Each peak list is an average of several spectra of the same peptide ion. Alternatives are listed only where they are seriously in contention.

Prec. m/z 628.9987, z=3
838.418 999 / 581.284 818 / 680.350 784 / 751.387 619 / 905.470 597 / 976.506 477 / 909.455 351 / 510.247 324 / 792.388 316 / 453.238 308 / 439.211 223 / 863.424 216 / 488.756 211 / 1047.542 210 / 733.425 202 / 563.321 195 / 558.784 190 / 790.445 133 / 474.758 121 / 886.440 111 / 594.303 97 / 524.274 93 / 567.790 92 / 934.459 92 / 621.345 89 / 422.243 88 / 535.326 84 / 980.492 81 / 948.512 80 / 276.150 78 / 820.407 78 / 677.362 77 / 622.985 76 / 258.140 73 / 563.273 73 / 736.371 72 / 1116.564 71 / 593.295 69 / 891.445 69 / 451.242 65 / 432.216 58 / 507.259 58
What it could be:
#1 LGAAHLGLGDAASAVAAYEK (99%)
PTMs: none
Formula: C83H133N23O27
Share of listed intensity explained: 86%
Bonds covered: 13 of 19
Annotated peaks:
258.140: y2-H2O
276.150: y2
439.211: y3
453.238: b10 2+
488.756: b11 2+
510.247: y4
524.274: b12 2+
535.326: a6
558.784: b13-H2O 2+
563.273: y5-H2O
563.321: b6
567.790: b13 2+
581.284: y5
594.303: b14-H2O 2+
622.985: p-H2O 3+
680.350: y6
733.425: b8
751.387: y7
790.445: b9
820.407: y8-H2O
838.418: y8
886.440: y19 2+
891.445: y9-H2O
905.470: b10
909.455: y9
948.512: a11
976.506: b11
980.492: y10
1047.542: b12
1116.564: b13-H2O

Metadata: Species sampled: Zea mays. Peptides were fragmented with CID.